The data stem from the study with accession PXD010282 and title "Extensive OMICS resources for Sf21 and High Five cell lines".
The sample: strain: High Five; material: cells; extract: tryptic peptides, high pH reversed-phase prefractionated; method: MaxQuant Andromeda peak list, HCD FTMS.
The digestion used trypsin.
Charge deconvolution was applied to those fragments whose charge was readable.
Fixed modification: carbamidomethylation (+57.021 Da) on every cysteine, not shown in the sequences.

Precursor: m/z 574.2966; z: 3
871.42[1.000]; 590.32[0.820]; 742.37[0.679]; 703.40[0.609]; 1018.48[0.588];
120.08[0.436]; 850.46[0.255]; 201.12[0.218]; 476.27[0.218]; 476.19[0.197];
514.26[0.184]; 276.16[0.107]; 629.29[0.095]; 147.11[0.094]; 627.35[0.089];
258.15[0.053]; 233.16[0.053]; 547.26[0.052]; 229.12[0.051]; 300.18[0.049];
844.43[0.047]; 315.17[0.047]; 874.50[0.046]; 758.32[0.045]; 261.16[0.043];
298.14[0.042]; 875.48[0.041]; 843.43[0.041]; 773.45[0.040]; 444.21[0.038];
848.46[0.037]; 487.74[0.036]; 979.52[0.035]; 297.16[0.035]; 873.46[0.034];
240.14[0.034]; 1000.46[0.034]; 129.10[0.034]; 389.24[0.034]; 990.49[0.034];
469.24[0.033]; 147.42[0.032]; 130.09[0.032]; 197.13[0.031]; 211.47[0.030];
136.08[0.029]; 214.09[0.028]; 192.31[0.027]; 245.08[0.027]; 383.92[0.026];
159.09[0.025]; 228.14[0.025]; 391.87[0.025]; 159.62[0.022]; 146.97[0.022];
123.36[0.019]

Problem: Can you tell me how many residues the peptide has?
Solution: Residues: 14.

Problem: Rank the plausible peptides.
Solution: LDRELDEFINSLEK
How sure: 99%

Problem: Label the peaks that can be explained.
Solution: 120.08 F immonium, 129.10 y1-18, 130.09 y1-17, 147.11 y1, 201.12 a2, 228.14 internal IN, 229.12 b2, 233.16 internal FI-28, 245.08 internal DE, 258.15 y2-18, 261.16 internal FI, 276.16 y2, 297.16 internal INS-18, 315.17 internal INS, 389.24 y3, 444.21 internal NSLE, 476.27 y4, 514.26 b4, 590.32 y5, 627.35 b5, 703.40 y6, 742.37 b6, 843.43 a7, 850.46 y7, 871.42 b7, 979.52 y8, 990.49 a8, 1018.48 b8

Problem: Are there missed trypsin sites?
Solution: The sequence shows 1: after R3.

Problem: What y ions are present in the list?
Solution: y1, y2, y3, y4, y5, y6, y7 and y8.

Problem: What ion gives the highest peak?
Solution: The peak at m/z 871.42 comes from b7, that is, the first 7 residues (LDRELDE), charge 1+.